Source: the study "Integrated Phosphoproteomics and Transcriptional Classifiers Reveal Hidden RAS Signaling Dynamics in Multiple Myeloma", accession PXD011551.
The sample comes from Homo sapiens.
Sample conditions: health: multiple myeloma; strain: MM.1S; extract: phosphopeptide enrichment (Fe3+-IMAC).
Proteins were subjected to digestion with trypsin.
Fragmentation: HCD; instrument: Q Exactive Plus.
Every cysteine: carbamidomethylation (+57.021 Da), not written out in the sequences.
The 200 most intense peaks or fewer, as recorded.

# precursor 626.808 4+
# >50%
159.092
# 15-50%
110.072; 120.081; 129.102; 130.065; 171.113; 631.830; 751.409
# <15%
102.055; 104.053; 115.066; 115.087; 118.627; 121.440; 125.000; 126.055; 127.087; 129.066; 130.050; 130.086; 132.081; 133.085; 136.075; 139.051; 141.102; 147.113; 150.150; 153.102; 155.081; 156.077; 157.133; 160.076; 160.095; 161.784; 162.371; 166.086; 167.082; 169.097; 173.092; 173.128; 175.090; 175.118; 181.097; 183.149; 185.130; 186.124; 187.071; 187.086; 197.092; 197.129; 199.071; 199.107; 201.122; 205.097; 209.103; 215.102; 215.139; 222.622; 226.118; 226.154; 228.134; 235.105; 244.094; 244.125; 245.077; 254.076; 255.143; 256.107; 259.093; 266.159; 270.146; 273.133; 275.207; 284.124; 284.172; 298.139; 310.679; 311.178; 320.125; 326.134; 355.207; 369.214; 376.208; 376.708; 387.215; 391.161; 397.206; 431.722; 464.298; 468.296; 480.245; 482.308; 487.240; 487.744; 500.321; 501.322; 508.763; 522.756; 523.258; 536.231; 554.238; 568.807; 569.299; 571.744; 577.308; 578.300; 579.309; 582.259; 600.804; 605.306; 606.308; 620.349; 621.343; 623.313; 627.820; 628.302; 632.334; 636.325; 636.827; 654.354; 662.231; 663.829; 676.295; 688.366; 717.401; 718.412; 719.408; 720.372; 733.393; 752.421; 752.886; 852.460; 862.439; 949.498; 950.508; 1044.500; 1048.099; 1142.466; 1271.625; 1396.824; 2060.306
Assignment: KGS(ph)KVGDFGDAINWPTPGEIAHK
Probability: 0.99
Alternative assignments: none
PTMs: phosphorylation on S3
Molecular formula: C109H167N30O36P
Theoretical neutral mass: 2503.1897 Da
Source protein: La-related protein 1 (LARP1, Q6PKG0)
Position in protein: 163-185
Taxon: Homo sapiens
Measured neutral mass: 2503.203 Da
Assignments:
immonium E 102.055
immonium H 110.072
immonium F 120.081
int PG-CO 127.087
y1-H2O 129.102
y1-NH3 130.086
y1 147.113
int PG 155.081
int AI-CO 157.133
immonium W 159.092
immonium W 13C 160.095
b2-NH3 169.097
int PT-CO 171.113
int PT-H2O 181.097
int AI 185.130
b2 186.124
int DA 187.071
int PT 199.107
int FG 205.097
int AH 209.103
int IN 228.134
int GDA 244.094
b3-H3PO4 255.143
y2-H2O 266.159
int PGE 284.124
y2 284.172
int GDF 320.125
y3 355.207
y7^2 376.208
y7^2 13C 376.708
int FGDA 391.161
int PGEI 397.206
y4 468.296
b5-H3PO4 482.308
b10-H3PO4^2 487.240
b10-H3PO4^2 13C 487.744
b11-H3PO4^2 522.756
b11-H3PO4^2 13C 523.258
b10^2 536.231
b11^2 571.744
b12-H3PO4^2 579.309
int PGEIAH 605.306
int PGEIAH 13C 606.308
y17^3 623.313
b13-H3PO4^2 636.325
b13-H3PO4^2 13C 636.827
y6 654.354
b13-H2O^2 676.295
y7-H2O 733.393
y7 751.409
y8 852.460
y9 949.498
y9 13C 950.508
b11-H3PO4 1044.500
b11 1142.466
b13-H3PO4 1271.625